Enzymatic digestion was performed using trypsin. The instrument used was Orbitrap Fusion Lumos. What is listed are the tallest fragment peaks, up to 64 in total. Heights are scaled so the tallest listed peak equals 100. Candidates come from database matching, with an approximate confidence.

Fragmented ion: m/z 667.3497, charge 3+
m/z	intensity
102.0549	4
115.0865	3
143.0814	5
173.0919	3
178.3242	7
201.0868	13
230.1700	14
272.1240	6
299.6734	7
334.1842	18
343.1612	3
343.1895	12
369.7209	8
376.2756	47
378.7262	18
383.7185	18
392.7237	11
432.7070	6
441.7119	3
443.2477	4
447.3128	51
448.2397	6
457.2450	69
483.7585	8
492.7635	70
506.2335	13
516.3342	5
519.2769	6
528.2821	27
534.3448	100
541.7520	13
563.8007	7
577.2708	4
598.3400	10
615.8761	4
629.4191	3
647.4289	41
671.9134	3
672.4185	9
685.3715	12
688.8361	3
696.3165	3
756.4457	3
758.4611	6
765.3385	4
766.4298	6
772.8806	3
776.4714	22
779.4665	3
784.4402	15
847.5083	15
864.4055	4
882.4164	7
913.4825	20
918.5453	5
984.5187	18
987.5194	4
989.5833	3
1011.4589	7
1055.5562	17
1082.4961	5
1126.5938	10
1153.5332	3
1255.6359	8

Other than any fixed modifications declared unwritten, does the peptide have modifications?
Affirmative: acetylation on the N-terminus, phosphorylation on S1, a TMT 6/10/11-plex tag on K3 and a TMT 6/10/11-plex tag on K14.

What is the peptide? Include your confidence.
[Acetyl]-S[Phospho]EK[TMT6plex]SVEAAAELSAK[TMT6plex], 99%

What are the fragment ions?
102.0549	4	immonium E
115.0865	3	internal-AA-CO
143.0814	5	internal-AA
173.0919	3	internal-EA-CO
178.3242	7	?
201.0868	13	internal-EA
230.1700	14	tag ion
272.1240	6	internal-EAA
299.6734	7	b3-H3PO4(2+)
334.1842	18	?
343.1612	3	internal-EAAA
343.1895	12	b4-H3PO4(2+)
369.7209	8	?
376.2756	47	y1
378.7262	18	?
383.7185	18	?
392.7237	11	b5-H3PO4(2+)
432.7070	6	b5-H2O(2+)
441.7119	3	b5(2+)
443.2477	4	?
447.3128	51	y2
448.2397	6	?
457.2450	69	b6-H3PO4(2+)
483.7585	8	?
492.7635	70	b7-H3PO4(2+)
506.2335	13	b6(2+)
516.3342	5	y3-H2O
519.2769	6	?
528.2821	27	b8-H3PO4(2+)
534.3448	100	y3
541.7520	13	b7(2+)
563.8007	7	b9-H3PO4(2+)
577.2708	4	b8(2+)
598.3400	10	b3-H3PO4
615.8761	4	?
629.4191	3	y4-H2O
647.4289	41	y4
671.9134	3	?
672.4185	9	?
685.3715	12	b4-H3PO4
688.8361	3	?
696.3165	3	b3
756.4457	3	?
758.4611	6	y5-H2O
765.3385	4	b4-H2O
766.4298	6	?
772.8806	3	?
776.4714	22	y5
779.4665	3	?
784.4402	15	b5-H3PO4
847.5083	15	y6
864.4055	4	b5-H2O
882.4164	7	b5
913.4825	20	b6-H3PO4
918.5453	5	y7
984.5187	18	b7-H3PO4
987.5194	4	?
989.5833	3	y8
1011.4589	7	b6
1055.5562	17	b8-H3PO4
1082.4961	5	b7
1126.5938	10	b9-H3PO4
1153.5332	3	b8
1255.6359	8	b10-H3PO4

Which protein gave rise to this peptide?
Parathymosin (Ptms, Q9D0J8), residues 2 to 15.

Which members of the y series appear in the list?
y1, y2, y3, y4, y5, y6, y7 and y8.

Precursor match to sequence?
Using the theoretical m/z of 667.3500, one obtains an error of -0.4 ppm.